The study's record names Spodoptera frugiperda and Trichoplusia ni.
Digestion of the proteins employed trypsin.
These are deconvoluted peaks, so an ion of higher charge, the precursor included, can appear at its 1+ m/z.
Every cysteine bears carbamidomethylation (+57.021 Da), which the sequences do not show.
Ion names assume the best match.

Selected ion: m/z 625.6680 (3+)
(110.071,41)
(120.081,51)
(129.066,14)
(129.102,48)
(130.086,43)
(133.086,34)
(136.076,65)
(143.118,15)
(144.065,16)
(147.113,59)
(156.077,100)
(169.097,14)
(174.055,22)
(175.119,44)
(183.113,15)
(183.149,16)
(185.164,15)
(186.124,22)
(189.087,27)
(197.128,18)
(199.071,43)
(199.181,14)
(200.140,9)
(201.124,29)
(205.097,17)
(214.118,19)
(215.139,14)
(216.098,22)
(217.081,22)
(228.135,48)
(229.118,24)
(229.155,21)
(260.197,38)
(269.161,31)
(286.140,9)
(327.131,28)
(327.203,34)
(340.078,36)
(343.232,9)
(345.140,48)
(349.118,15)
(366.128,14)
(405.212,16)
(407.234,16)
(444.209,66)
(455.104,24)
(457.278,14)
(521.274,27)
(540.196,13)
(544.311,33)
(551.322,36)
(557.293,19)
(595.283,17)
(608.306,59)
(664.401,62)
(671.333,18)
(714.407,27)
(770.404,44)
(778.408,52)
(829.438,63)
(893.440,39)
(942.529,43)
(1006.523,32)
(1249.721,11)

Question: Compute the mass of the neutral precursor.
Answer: Subtract 1.00728 from the m/z and multiply the result by 3: 1873.982 Da.

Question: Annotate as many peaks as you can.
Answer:
129.102 → y1-H2O
130.086 → y1-NH3
147.113 → y1
189.087 → a2
199.071 → b2-H2O
217.081 → b2
260.197 → y2
286.140 → LDG internal
327.131 → b3-H2O
327.203 → VIN internal
343.232 → y3-CH4SO
345.140 → b3
349.118 → SNM[Oxidation] internal
407.234 → y3
444.209 → b4
457.278 → y4-CH4SO
521.274 → y4
544.311 → y5-CH4SO
557.293 → b5
608.306 → y5
671.333 → b6
770.404 → b7
778.408 → y7
829.438 → y8-CH4SO
893.440 → y8
942.529 → y9-CH4SO
1006.523 → y9

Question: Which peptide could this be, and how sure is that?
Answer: DTQVINVVLDGLSNM[Oxidation]LK
Certainty: firm, 99%

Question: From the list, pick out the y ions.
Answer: y1, y2, y3, y4, y5, y7, y8 and y9.

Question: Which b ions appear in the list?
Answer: b2, b3, b4, b5, b6 and b7.